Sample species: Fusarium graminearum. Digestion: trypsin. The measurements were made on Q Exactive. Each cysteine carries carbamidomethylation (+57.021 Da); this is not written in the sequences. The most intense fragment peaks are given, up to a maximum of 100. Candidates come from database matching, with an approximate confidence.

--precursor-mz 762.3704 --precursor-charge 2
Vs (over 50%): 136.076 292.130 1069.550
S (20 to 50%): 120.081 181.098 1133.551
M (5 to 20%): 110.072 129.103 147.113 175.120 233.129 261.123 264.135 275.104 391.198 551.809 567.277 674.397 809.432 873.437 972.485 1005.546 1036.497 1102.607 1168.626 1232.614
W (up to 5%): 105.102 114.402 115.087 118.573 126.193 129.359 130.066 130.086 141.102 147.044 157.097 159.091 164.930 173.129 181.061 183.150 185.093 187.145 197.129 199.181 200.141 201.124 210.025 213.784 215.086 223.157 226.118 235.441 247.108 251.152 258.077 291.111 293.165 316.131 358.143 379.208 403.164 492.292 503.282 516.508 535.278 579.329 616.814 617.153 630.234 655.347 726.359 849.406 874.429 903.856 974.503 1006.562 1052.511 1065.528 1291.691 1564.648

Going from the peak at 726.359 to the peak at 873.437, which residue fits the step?
Spacing 147.078 -> phenylalanine (F), residue mass 147.068.

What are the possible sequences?
YQVPYFM[Oxidation]SLGFR
Probability correct: 0.99
Alternative assignments: none found

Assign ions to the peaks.
imm(F) (120.081), imm(Y) (136.076), int SL-CO (173.129), y1 (175.120), int VP (197.129), int SL (201.124), int PY-CO (233.129), int PY (261.123), a2 (264.135), b2-NH3 (275.104), b2 (292.130), y3 (379.208), b3 (391.198), y4 (492.292), y9-CH4SO^2 (535.278), y9^2 (567.277), y5 (579.329), y10^2 (616.814), y6 (726.359), y7-CH4SO (809.432), y7 (873.437), y8 (1036.497), y9-CH4SO (1069.550), y9 (1133.551), y10 (1232.614)

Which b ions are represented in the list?
b2 and b3.

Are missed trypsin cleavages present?
The peptide contains none.

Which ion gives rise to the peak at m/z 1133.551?
m/z 1133.551 is y9: the last 9 residues (PYFMSLGFR), charge 1+.

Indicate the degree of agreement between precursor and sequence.
The error is -1.1 ppm relative to the theoretical m/z of 762.3712.